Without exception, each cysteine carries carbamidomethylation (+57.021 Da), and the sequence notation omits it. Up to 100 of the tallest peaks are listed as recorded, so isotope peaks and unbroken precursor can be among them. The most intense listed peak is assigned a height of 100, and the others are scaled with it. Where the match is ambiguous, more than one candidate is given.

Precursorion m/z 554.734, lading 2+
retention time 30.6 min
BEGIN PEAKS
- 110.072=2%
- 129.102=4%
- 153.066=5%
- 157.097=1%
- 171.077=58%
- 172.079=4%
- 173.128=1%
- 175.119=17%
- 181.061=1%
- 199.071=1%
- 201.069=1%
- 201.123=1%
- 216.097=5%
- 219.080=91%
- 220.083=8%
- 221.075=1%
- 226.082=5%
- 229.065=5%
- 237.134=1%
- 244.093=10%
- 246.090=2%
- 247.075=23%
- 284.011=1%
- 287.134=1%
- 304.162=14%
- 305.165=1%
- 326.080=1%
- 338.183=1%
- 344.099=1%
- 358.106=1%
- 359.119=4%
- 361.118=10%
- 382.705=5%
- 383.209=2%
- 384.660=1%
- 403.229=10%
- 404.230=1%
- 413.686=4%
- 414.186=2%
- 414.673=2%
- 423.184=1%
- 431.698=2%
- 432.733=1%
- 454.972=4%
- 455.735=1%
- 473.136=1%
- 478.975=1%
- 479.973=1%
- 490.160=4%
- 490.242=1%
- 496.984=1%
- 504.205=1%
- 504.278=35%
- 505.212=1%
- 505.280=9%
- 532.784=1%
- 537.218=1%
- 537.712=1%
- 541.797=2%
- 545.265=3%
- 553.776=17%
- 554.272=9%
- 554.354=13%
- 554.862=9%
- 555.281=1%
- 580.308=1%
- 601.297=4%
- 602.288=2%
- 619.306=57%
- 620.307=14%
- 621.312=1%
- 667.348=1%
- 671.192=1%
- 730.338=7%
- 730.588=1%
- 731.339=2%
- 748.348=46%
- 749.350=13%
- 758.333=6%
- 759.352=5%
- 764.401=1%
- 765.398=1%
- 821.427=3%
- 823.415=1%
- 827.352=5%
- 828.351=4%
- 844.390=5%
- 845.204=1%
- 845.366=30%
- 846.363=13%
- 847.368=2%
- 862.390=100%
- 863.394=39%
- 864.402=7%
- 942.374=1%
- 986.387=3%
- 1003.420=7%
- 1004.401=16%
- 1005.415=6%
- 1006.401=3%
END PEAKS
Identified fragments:
ion	m/z
y1	175.119
y2	304.162
y3	403.229
y4	504.278
y5	619.306
y6	748.348
y7	862.390
y7++	431.698
b2	247.075
b3	361.118
b4	490.160
y2-NH3	287.134
y5-H2O	601.297
y6-H2O	730.338
y7-NH3	845.366
y7-NH3++	423.184
b2-H2O	229.065
b4-NH3	473.136
a2	219.080
int TV-CO	173.128
int TV	201.123
int NE-CO	216.097
int NE-H2O	226.082
int NE	244.093
int MN	246.090
int NED	359.119
a2 M+1	220.083
y2 M+1	305.165
y3 M+1	404.230
y4 M+1	505.280
y5 M+1	620.307
y5 M+2	621.312
y6-H2O M+1	731.339
y6 M+1	749.350
y7-NH3 M+1	846.363
y7-NH3 M+2	847.368
y7 M+1	863.394
y7 M+2	864.402
Candidates, best first:
#1 DMNEDTVER, probability 0.99
Formula: C42H69N13O20S; Share of listed intensity explained: 71%; Backbone bonds with an ion: 7 of 8; Source protein: RELT-like protein 2 (RELL2, Q8NC24); Residues: 66-74; Species: Homo sapiens; Observed mass: 1107.453 Da; Order taken from the database: D1-M2

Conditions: Sample organism: Homo sapiens. Ion dissociation was performed by HCD.